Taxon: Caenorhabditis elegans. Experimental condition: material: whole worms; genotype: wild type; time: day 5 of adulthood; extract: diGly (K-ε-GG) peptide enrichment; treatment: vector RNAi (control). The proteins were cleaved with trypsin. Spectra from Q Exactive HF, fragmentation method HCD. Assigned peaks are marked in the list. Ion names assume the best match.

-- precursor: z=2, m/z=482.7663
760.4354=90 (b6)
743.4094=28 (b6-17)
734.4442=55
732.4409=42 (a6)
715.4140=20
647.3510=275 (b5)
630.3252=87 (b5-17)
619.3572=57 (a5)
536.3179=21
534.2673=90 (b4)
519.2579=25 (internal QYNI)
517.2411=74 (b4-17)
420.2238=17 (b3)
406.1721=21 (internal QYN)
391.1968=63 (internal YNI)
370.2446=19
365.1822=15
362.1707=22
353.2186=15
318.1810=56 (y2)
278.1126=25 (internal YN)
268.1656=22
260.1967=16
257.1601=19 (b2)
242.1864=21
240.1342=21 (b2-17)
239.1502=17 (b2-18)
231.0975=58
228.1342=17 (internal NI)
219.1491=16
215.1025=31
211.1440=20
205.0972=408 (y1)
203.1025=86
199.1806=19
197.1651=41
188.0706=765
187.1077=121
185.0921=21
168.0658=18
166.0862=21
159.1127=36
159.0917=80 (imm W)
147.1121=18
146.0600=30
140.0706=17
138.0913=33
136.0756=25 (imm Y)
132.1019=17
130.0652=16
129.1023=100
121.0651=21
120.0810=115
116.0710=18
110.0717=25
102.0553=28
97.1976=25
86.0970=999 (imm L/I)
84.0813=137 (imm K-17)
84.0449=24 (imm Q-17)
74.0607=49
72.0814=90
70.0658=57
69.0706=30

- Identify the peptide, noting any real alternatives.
  KQYNIIW
Reliability: 0.98
Not ruled out: none found